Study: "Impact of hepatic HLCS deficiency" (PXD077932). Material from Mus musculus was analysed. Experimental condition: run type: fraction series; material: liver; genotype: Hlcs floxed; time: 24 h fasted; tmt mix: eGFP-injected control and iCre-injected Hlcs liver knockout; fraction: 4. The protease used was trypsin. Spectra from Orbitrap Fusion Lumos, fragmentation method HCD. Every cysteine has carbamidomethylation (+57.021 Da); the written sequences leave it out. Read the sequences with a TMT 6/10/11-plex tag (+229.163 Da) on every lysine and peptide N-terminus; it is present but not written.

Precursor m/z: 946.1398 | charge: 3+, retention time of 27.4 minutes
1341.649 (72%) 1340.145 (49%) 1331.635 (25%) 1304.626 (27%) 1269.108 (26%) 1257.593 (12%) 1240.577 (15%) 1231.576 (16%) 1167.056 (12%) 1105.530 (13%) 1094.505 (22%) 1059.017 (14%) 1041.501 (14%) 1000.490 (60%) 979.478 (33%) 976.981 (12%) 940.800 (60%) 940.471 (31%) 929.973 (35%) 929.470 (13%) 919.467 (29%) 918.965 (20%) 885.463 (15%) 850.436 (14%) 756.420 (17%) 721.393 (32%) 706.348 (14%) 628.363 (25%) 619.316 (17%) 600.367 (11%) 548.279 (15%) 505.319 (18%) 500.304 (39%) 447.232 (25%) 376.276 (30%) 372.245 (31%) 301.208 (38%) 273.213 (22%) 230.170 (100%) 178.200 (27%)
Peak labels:
* 376.28 = y1+ +K
* 505.32 = y2+ +E
* 721.39 = y4+ +SE
* 850.44 = y5+ +E
* 979.48 = y6+ +E
* 1094.51 = y7+ +D
* 918.97 = y11++
* 301.21 = b1+ +A
* 372.25 = b2+ +A
* 500.30 = b3+ +Q
* 628.36 = b4+ +Q
* 756.42 = b5+ +Q
* 885.46 = b6+ +E
* 1000.49 = b7+ +D
* 1257.59 = b9+ +QE
* 929.47 = b12++ +QKD
* 273.21 = a1+
* 600.37 = a4+
* 940.47 = precursor-NH3+++
* 230.17 = intact tag
* 919.47 = y11++ iso1
* 940.80 = precursor-NH3+++ iso1
Likeliest peptide: AAQQQEDQEQKDEESEEK
Confidence in the match: firm
Calculated monoisotopic mass: 2835.3979 Da | Mass error: -0.1 ppm | Explained intensity: 61% | Organism: Mus musculus | Measured neutral mass: 2835.398 Da | Order not shown by the fragments: Q8-E9, Q10-K11, S15-E16